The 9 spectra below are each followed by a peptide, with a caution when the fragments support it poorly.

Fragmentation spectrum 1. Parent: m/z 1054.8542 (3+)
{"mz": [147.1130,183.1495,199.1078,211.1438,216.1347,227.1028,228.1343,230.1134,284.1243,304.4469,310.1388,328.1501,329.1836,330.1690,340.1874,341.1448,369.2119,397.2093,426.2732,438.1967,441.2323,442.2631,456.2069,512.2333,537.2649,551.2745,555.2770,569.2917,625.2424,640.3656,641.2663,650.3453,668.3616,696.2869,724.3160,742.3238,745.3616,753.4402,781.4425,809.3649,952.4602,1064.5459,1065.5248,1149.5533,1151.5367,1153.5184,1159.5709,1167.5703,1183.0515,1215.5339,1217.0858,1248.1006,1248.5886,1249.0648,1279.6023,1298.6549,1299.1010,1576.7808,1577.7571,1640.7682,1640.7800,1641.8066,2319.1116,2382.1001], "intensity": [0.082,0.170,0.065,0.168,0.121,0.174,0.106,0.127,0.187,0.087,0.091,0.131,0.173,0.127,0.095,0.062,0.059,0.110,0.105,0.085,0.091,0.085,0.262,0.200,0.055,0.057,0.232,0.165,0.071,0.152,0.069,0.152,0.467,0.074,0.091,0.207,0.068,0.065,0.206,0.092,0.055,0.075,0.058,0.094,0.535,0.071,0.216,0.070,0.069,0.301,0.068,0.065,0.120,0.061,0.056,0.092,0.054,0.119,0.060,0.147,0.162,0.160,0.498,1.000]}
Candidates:
- LPETQVLPGEIDETPLSKPGHDLASM[Oxidation]EDK - 0.90
Mods: oxidation on M26 | Elemental formula: C136H220N34O50S | Monoisotopic mass: 3161.5438 Da | Precursor mass error: -1.0 ppm | Bond coverage: 13 of 28 | Protein match: Protein AHNAK2 (AHNAK2, Q8IVF2) | Measured neutral mass: 3161.541 Da | Order not shown by the fragments: L1-P2, P8-E10, I11-T14, P15-K18, P19-D22, S25-D28
Fragment ions:
m/z 2382.1001: y(22)
m/z 1151.5367: y(11)-64
m/z 668.3616: b(6)
m/z 1215.5339: y(11)
m/z 456.2069: PETQ internal
m/z 555.2770: PETQV internal
m/z 781.4425: b(7)
m/z 512.2333: PGEID internal
m/z 284.1243: PGE internal
m/z 329.1836: TQV internal
m/z 183.1495: a(2)
m/z 211.1438: b(2)
m/z 569.2917: b(5)
m/z 1640.7800: y(15)
m/z 640.3656: a(6)
m/z 650.3453: b(6)-18
m/z 328.1501: PET internal
m/z 397.2093: LPGE internal
m/z 426.2732: PLSK internal
m/z 340.1874: b(3)
m/z 809.3649: y(7)
m/z 441.2323: b(4)
m/z 310.1388: PET-18 internal
m/z 442.2631: TQVL internal
m/z 147.1130: y(1)
m/z 1064.5459: b(10)
m/z 696.2869: y(6)
m/z 625.2424: y(5)
m/z 1183.0515: y(22)-17^2+
m/z 1248.1006: y(23)^2+
m/z 551.2745: b(5)-18

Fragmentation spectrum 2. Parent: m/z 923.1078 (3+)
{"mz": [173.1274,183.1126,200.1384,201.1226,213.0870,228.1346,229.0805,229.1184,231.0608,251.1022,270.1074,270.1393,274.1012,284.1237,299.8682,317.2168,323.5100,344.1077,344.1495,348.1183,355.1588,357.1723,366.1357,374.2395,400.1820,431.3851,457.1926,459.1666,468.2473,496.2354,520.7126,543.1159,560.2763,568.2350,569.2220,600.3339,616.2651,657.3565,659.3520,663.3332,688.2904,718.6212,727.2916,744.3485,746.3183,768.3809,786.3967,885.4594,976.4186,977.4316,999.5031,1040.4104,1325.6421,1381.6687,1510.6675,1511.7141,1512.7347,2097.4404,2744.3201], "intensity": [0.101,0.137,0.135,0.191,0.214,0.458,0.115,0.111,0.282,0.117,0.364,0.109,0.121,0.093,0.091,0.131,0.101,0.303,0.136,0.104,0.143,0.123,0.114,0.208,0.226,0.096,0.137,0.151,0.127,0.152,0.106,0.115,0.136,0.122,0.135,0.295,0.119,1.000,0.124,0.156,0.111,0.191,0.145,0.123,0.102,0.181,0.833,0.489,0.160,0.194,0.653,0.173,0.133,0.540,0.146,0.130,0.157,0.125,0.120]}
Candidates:
- GDINIEGPSM[Oxidation]NIEGPDLNVEGPEGGLK - 0.90
Mods: oxidation on M10 | Elemental formula: C116H187N31O45S | Monoisotopic mass: 2766.3018 Da | Precursor mass error: -0.1 ppm | Bond coverage: 8 of 26 | Protein match: Neuroblast differentiation-associated protein AHNAK (AHNAK, Q09666) | Measured neutral mass: 2766.302 Da | Order not shown by the fragments: G1-N4, I5-L17, P22-E23, G25-K27
Fragment ions:
m/z 657.3565: y(7)
m/z 786.3967: y(8)
m/z 999.5031: y(10)
m/z 885.4594: y(9)
m/z 228.1346: GGL internal
m/z 270.1074: GPD internal
m/z 600.3339: y(6)
m/z 400.1820: b(4)
m/z 374.2395: y(4)
m/z 768.3809: y(8)-18
m/z 496.2354: b(5)-17
m/z 317.2168: y(3)
m/z 688.2904: PSM[Oxidation]NIE internal
m/z 284.1237: EGP internal

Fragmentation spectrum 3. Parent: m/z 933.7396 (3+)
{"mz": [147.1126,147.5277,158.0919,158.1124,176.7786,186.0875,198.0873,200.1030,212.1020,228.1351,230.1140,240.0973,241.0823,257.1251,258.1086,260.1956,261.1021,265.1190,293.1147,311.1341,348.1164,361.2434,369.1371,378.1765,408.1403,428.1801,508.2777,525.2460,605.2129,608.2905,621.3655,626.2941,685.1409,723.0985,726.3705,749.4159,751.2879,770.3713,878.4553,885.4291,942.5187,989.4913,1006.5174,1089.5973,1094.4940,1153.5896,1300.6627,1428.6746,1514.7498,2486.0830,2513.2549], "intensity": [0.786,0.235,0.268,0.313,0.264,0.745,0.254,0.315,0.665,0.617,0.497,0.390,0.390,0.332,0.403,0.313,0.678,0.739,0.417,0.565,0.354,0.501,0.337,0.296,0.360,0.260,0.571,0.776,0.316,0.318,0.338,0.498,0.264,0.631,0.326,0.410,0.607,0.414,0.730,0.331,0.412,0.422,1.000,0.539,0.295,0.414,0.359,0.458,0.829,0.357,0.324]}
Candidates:
- YEDSQQEEAQYGAM[Oxidation]FQEQLM[Oxidation]TLK - 0.99
Mods: oxidation on M14 and oxidation on M20 | Elemental formula: C119H179N29O45S2 | Monoisotopic mass: 2798.2051 Da | Precursor mass error: -2.9 ppm | Bond coverage: 13 of 22 | Protein match: Nuclear mitotic apparatus protein 1 (NUMA1, Q14980) | Measured neutral mass: 2798.197 Da | Order not shown by the fragments: Y1-E2, S4-Q6, E7-Y11, G12-M14
Fragment ions:
m/z 1006.5174: y(8)
m/z 147.1126: y(1)
m/z 265.1190: a(2)
m/z 878.4553: y(7)
m/z 751.2879: b(6)
m/z 508.2777: y(4)
m/z 1089.5973: y(9)-64
m/z 361.2434: y(3)
m/z 1428.6746: y(12)
m/z 989.4913: y(8)-17
m/z 293.1147: b(2)
m/z 1153.5896: y(9)
m/z 942.5187: y(8)-64
m/z 749.4159: y(6)
m/z 408.1403: b(3)
m/z 621.3655: y(5)
m/z 605.2129: b(5)-18
m/z 260.1956: y(2)

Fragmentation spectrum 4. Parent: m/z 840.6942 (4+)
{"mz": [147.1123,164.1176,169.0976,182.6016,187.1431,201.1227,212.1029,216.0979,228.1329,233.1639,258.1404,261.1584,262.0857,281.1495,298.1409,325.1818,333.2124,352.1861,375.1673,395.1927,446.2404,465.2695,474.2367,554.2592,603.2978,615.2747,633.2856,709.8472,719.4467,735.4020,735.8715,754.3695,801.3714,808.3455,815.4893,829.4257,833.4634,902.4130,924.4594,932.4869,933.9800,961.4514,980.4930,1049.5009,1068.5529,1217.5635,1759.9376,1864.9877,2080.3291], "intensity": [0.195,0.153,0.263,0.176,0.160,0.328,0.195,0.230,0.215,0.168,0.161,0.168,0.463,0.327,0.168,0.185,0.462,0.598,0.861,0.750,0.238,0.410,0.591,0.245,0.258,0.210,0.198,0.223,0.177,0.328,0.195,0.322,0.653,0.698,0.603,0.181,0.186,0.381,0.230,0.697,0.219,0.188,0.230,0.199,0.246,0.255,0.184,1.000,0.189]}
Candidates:
- M[Oxidation]NIVPIVNTNDAVVPPAEPNSDLQGVNVISVK - 0.90
Mods: oxidation on M1 | Elemental formula: C146H243N39O49S | Monoisotopic mass: 3358.7443 Da | Precursor mass error: +1.0 ppm | Bond coverage: 8 of 31 | Protein match: Delta-1-pyrroline-5-carboxylate synthase (ALDH18A1, P54886) | Measured neutral mass: 3358.748 Da | Order not shown by the fragments: M1-N2, P5-V14, P15-E18, P19-Q24, G25-I29, S30-V31
Fragment ions:
m/z 375.1673: b(3)
m/z 395.1927: PPAE internal
m/z 932.4869: y(18)^2+
m/z 815.4893: y(8)
m/z 474.2367: b(4)
m/z 262.0857: b(2)
m/z 333.2124: y(3)
m/z 735.4020: y(14)^2+
m/z 554.2592: b(5)-17
m/z 446.2404: a(4)
m/z 147.1123: y(1)
m/z 719.4467: b(7)-64
m/z 298.1409: PAE internal

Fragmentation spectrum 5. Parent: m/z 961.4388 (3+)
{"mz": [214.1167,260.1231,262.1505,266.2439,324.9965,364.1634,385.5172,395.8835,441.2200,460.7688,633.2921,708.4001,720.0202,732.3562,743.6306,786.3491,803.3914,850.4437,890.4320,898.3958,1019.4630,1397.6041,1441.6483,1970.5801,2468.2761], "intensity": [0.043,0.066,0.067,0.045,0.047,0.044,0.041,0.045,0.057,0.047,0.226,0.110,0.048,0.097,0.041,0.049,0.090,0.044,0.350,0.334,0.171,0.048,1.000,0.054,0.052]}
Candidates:
- YYSDIGKMPAISDQDM[Oxidation]NAYLAEQSR - 0.35
- YYSDIGKM[Oxidation]PAISDQDMNAYLAEQSR - 0.20
Measured neutral mass: 2881.295 Da
Fragment ions, assuming the first:
m/z 1441.6483: b(13)
m/z 1019.4630: y(18)-18^2+
m/z 262.1505: y(2)

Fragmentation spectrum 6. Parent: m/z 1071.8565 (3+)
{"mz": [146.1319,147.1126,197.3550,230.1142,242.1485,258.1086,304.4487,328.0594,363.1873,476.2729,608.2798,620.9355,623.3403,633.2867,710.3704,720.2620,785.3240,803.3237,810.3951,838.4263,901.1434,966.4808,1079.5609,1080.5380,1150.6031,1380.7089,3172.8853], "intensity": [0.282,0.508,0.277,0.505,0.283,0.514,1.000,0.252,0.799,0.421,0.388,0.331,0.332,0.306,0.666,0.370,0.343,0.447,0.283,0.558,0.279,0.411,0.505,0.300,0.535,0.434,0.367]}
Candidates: unassigned
Measured neutral mass: 3212.548 Da

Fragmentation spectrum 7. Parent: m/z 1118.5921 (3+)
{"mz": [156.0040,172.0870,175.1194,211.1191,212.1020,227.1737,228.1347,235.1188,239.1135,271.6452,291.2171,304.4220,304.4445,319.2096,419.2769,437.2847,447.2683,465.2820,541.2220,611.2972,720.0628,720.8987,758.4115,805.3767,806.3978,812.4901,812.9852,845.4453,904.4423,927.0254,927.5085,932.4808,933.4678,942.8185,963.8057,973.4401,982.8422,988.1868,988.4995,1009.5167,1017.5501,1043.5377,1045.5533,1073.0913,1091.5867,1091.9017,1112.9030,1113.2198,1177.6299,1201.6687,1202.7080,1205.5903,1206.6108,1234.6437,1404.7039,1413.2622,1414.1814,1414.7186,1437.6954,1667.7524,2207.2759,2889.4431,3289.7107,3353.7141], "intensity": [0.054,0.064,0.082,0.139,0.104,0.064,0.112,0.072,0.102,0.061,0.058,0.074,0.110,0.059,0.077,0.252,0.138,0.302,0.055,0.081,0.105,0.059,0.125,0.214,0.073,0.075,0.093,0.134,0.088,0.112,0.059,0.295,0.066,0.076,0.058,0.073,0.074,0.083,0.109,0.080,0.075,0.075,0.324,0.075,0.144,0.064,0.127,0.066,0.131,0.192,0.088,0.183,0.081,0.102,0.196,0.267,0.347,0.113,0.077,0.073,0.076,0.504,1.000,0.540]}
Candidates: no reliable match
Measured neutral mass: 3352.754 Da

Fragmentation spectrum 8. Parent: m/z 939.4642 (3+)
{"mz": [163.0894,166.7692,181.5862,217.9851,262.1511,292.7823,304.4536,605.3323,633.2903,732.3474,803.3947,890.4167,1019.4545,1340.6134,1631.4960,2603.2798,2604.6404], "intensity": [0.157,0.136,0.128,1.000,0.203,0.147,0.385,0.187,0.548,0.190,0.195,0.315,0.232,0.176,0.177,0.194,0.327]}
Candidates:
- LFEEEMVVWYLFQIVSAVSC[+45.9877]IHK - 0.60
Measured neutral mass: 2815.371 Da
Fragment ions:
m/z 633.2903: y(5)
m/z 890.4167: y(8)
m/z 803.3947: y(7)
m/z 732.3474: y(6)

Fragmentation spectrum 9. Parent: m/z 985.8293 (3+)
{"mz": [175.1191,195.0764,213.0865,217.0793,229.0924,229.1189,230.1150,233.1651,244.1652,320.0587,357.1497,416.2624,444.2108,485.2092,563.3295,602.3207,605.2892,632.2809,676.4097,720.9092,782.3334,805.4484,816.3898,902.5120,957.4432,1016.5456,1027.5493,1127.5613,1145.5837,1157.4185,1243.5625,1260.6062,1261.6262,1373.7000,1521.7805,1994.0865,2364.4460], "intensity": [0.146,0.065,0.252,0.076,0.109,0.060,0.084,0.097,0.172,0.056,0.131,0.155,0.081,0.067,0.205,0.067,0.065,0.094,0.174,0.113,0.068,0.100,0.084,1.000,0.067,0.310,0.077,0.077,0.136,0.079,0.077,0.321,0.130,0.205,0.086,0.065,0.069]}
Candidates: no confident match
Measured neutral mass: 2954.466 Da

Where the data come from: The biological source of the sample is Homo sapiens. The enzyme used for digestion was trypsin. Note that the instrument was Q Exactive HF. Multiply charged fragments may be listed at their singly charged m/z, since the data were charge-deconvoluted.